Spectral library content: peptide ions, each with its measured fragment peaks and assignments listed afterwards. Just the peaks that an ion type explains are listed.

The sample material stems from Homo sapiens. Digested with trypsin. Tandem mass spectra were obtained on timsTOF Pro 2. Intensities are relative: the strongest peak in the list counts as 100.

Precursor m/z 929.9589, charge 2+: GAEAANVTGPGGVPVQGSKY
310.179,"5" (y2)
454.233,"7" (y4)
596.266,"10" (b7-NH3)
613.293,"18" (b7)
697.307,"4" (b8-NH3)
714.344,"13" (b8)
753.342,"9" (b9-H2O)
771.356,"9" (b9)
778.407,"67" (y7)
925.424,"5" (b11)
934.503,"5" (y9)
1063.521,"9" (b13-H2O)
1081.529,"23" (b13)
1088.565,"26" (y11)
1145.592,"26" (y12)
1246.643,"30" (y13)
1277.643,"7" (b15)
1345.695,"5" (y14)
1459.759,"3" (y15)
1530.787,"5" (y16)
1858.920,"100" (p)
Conf.: confident, 99%